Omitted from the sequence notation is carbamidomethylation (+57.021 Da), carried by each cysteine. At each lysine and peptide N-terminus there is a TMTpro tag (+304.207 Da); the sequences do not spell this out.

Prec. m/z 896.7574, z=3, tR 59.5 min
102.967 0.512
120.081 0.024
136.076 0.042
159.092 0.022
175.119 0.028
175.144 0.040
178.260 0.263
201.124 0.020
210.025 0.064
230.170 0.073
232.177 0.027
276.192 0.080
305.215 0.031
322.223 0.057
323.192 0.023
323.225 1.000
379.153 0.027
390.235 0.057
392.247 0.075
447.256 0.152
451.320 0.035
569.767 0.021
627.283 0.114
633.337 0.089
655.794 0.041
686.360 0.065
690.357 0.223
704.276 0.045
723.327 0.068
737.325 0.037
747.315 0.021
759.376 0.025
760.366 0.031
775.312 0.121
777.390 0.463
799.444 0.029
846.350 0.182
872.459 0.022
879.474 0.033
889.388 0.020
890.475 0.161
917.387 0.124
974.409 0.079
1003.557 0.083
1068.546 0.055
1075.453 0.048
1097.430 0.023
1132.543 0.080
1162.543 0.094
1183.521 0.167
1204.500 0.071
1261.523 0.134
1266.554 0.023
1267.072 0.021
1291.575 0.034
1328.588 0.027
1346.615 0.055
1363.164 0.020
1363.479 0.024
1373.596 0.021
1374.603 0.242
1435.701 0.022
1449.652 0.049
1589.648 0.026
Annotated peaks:
120.081 → F immonium
136.076 → Y immonium
175.119 → y1
305.215 → tag ion
569.767 → b6++
627.283 → b7++
655.794 → b8++
686.360 → y7
737.325 → b9++
799.444 → y8
879.474 → y9-NH3
1068.546 → y11
1435.701 → y14
Peptide: RCELCDDGYFGDPLGSNGPVR, fairly high
Modifications: only the fixed ones
Formula: C107[13C]7H175N31[15N]2O38S2
Monoisotopic mass: 2687.2393 Da
Precursor error: +4.1 ppm
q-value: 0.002
Taxon: Mus musculus
Observed mass: 2687.250 Da
Residues whose order the peaks leave open: R1-D6, G11-P13, G15-V20

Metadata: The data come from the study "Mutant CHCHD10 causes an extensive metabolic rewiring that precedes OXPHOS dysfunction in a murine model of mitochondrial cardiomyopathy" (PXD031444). Source species: Mus musculus. Recorded for this sample: material: heart. Proteins were digested with trypsin. Measured on Orbitrap Fusion Lumos (HCD).